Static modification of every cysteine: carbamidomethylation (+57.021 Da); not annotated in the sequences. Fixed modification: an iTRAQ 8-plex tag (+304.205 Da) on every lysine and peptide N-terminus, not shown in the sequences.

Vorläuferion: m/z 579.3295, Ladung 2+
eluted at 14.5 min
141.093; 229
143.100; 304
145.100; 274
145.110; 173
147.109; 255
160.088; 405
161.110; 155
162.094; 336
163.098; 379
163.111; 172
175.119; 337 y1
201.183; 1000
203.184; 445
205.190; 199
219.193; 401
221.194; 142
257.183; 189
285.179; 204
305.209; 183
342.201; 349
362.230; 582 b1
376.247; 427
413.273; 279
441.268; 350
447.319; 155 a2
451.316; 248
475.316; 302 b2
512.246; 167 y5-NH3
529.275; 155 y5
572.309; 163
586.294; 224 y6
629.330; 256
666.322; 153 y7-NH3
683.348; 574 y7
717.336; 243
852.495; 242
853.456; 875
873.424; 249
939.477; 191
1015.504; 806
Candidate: GLPGEAGPR - very strong, 99%
Precursor mass error: -5.4 ppm
Share of listed intensity explained: 21%
Cleavages seen: 5 of 8
Protein match: Collagen alpha-1(XI) chain (COL11A1, P12107)

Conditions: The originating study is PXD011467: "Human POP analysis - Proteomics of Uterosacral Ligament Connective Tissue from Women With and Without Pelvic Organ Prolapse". The sample comes from Homo sapiens. The sample: material: uterosacral ligament connective tissue. The peptides come from proteins digested with trypsin. MS instrument: Q Exactive.